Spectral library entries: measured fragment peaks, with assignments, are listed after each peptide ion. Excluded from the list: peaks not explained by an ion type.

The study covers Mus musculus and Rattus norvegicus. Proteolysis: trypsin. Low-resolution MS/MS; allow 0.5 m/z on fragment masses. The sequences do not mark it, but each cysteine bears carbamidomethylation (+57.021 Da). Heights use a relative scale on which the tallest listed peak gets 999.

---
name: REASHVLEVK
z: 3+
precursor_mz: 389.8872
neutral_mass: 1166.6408
Mz: [147.1, 228.2, 246.1, 282.2, 291.2, 340.8, 357.2, 362.8, 397.3, 433.2, 444.3, 445.3, 461.8, 488.3, 489.5, 511.6, 581.3, 582.3, 587.4, 588.4, 680.4, 681.4]
rel: [40, 43, 277, 85, 391, 281, 83, 39, 192, 117, 113, 21, 999, 223, 33, 88, 252, 35, 153, 32, 43, 20]
ann: ["y_1", "y_2-H2O", "y_2", "b_5-H2O(2+)", "b_5(2+)", "b_6(2+)", "b_3", "y_6(2+)", "b_7(2+) or y_7-H2O(2+)", "y_8-NH3(2+) or y_8-H2O(2+)", "b_4", "b_4 isotope", "b_8(2+)", "y_4", "y_4 isotope", "b_9(2+)", "b_5", "b_5 isotope", "y_5", "y_5 isotope", "b_6", "b_6 isotope"]
Reliability: 99%

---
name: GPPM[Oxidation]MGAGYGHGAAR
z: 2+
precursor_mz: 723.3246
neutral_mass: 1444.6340
Mz: [374.2, 511.4, 530.2, 568.3, 646.4, 658.3, 694.9, 731.4, 788.4, 789.2, 859.4, 878.2, 916.5, 1047.5, 1072.5, 1194.6, 1291.6]
rel: [201, 139, 160, 381, 761, 223, 275, 122, 862, 82, 344, 113, 999, 461, 89, 224, 612]
ann: ["y_4", "y_5", "b_5", "y_6", "y_13(2+)", "b_7", "y_14(2+)", "y_7", "y_8", "y_8 isotope", "y_9", "b_9", "y_10", "y_11", "b_11", "y_12", "y_13"]
Reliability: 95%

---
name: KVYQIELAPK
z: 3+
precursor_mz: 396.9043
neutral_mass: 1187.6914
Mz: [228.2, 244.1, 260.2, 279.2, 315.2, 316.7, 335.8, 428.3, 429.3, 473.5, 481.3, 502.4, 519.4, 520.5, 557.4, 615.4, 632.4, 633.5, 670.4, 761.6]
rel: [32, 154, 92, 26, 278, 134, 113, 999, 23, 68, 57, 63, 854, 33, 710, 97, 334, 33, 86, 95]
ann: ["b_2", "y_2", "b_4(2+)", "y_5(2+)", "y_3", "b_5(2+)", "y_6(2+)", "y_4", "y_4 isotope", "b_8(2+)", "y_8(2+)", "b_4-NH3", "b_4", "b_4 isotope", "y_5", "b_5-NH3", "b_5", "b_5 isotope", "y_6", "b_6"]
Reliability: 99%